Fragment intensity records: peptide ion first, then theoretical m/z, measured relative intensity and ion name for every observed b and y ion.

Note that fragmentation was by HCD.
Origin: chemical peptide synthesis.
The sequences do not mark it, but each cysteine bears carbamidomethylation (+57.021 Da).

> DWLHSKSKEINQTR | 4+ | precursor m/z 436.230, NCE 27
175.119 | 9 [y1]
276.167 | 11 [y2]
302.114 | 13 [b2]
397.554 | 4 [y10^3+]
404.225 | 14 [y3]
443.241 | 38 [y11^3+]
444.749 | 2 [y7^2+]
480.935 | 100 [y12^3+]
488.265 | 8 [y8^2+]
518.268 | 12 [y4]
542.962 | 13 [y13^3+]
552.312 | 6 [y9^2+]
595.828 | 31 [y10^2+]
631.352 | 5 [y5]
664.357 | 7 [y11^2+]
760.395 | 3 [y6]

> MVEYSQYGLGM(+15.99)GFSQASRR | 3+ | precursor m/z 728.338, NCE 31
175.119 | 5 [y1]
231.116 | 40 [b2]
360.159 | 22 [b3]
454.738 | 2 [y8^2+]
489.289 | 1 [y4]
523.222 | 2 [b4]
528.256 | 1 [y9^2+]
556.767 | 8 [y10^2+]
613.309 | 3 [y11^2+]
641.820 | 28 [y12^2+]
704.380 | 1 [y6]
723.351 | 29 [y13^2+]
787.381 | 17 [y14^2+]
830.897 | 62 [y15^2+]
912.428 | 60 [y16^2+]
976.950 | 100 [y17^2+]
1026.484 | 18 [y18^2+]

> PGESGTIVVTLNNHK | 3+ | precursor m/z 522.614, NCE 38
147.113 | 74 [y1]
155.081 | 38 [b2]
284.124 | 65 [b3]
284.172 | 36 [y2]
363.698 | 15 [y6^2+]
371.156 | 23 [b4]
398.215 | 22 [y3]
428.178 | 14 [b5]
512.258 | 33 [y4]
529.225 | 67 [b6]
625.342 | 43 [y5]
642.309 | 59 [b7]
726.389 | 100 [y6]
741.378 | 26 [b8]
825.458 | 66 [y7]
924.526 | 20 [y8]

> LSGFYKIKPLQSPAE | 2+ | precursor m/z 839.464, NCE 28
148.060 | 2 [y1]
201.123 | 10 [b2]
219.098 | 8 [y2]
258.145 | 7 [b3]
316.150 | 100 [y3]
403.182 | 48 [y4]
405.213 | 11 [b4]
517.805 | 1 [b9^2+]
531.241 | 5 [y5]
555.830 | 2 [y10^2+]
568.277 | 11 [b5]
637.361 | 6 [y11^2+]
638.377 | 4 [b11^2+]
644.325 | 1 [y6]
681.893 | 12 [b12^2+]
696.372 | 14 [b6]
710.895 | 4 [y12^2+]
730.419 | 9 [b13^2+]
739.406 | 17 [y13^2+]
741.378 | 46 [y7]
765.938 | 22 [b14^2+]
782.922 | 18 [y14^2+]
809.456 | 41 [b7]
869.473 | 28 [y8]
937.551 | 22 [b8]
982.557 | 20 [y9]
1034.603 | 2 [b9]
1110.652 | 16 [y10]
1147.687 | 8 [b10]
1273.715 | 13 [y11]
1275.746 | 19 [b11]
1362.778 | 28 [b12]
1420.783 | 1 [y12]
1477.805 | 2 [y13]
1564.837 | 1 [y14]

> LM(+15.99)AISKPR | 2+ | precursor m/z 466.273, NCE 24
175.119 | 3 [y1]
261.127 | 23 [b2]
272.172 | 9 [y2]
300.695 | 1 [y5^2+]
332.164 | 22 [b3]
336.214 | 12 [y6^2+]
400.267 | 6 [y3]
409.731 | 39 [y7^2+]
445.248 | 7 [b4]
487.299 | 37 [y4]
532.280 | 2 [b5]
600.383 | 23 [y5]
660.375 | 1 [b6]
671.420 | 100 [y6]
818.455 | 4 [y7]

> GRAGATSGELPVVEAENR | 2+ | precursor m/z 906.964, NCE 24
175.119 | 32 [y1]
214.130 | 16 [b2]
289.162 | 100 [y2]
489.242 | 61 [y4]
618.284 | 14 [y5]
900.453 | 38 [b10]
913.474 | 37 [y8]
1026.558 | 37 [y9]
1195.643 | 19 [b13]
1299.654 | 15 [y12]
1324.686 | 65 [b14]
1524.765 | 71 [b16]
1599.797 | 21 [y16]
1638.808 | 18 [b17]

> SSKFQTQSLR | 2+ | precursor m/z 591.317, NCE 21
175.119 | 8 [y1]
303.166 | 29 [b3]
375.235 | 7 [y3]
450.235 | 20 [b4]
503.294 | 6 [y4]
504.285 | 73 [y8^2+]
547.801 | 7 [y9^2+]
578.293 | 20 [b5]
604.341 | 33 [y5]
732.400 | 45 [y6]
807.400 | 7 [b7]
879.468 | 100 [y7]
1007.563 | 7 [y8]